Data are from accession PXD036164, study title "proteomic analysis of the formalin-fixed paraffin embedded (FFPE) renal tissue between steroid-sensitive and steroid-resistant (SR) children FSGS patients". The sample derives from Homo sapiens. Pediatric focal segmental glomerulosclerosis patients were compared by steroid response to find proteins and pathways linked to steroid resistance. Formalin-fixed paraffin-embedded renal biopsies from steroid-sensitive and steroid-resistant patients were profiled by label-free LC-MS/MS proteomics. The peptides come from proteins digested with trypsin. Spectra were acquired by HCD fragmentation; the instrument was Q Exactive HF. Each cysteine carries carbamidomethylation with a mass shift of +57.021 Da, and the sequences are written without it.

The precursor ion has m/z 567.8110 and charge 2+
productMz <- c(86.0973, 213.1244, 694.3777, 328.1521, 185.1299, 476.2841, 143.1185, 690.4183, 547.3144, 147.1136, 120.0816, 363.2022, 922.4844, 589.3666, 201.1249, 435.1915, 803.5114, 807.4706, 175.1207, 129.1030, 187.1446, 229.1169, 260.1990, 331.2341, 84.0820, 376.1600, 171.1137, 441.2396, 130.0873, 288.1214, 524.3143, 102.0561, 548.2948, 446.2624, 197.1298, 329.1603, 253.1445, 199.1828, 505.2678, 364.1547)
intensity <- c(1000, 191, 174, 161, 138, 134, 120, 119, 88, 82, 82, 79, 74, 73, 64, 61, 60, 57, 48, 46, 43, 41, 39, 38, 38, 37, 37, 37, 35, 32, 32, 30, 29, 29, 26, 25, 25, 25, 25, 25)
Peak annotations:
| m/z | ion |
|---|---|
| 147.1136 | y1 +K |
| 260.1990 | y2 +I |
| 331.2341 | y3 +A |
| 446.2624 | y4 +D |
| 547.3144 | y5 +T |
| 694.3777 | y6 +F |
| 807.4706 | y7 +L |
| 922.4844 | y8 +D |
| 213.1244 | b2 +[Formyl]-AI |
| 328.1521 | b3 +D |
| 441.2396 | b4 +L |
| 129.1030 | y1-H2O |
| 130.0873 | y1-NH3 |
| 185.1299 | a2 |
| 288.1214 | internal TDA |
| 364.1547 | internal FTD |
| 435.1915 | internal FTDA |
| 84.0820 | imm. K-NH3 |
| 86.0973 | imm. L/I |
| 120.0816 | imm. F |
ID: [Formyl]-AIDLFTDAIK (0.85)
Calculated mass: 1133.5968 Da; Mass error: +9.3 ppm; Cleavages seen: 8 of 9; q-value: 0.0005; Observed mass: 1133.607 Da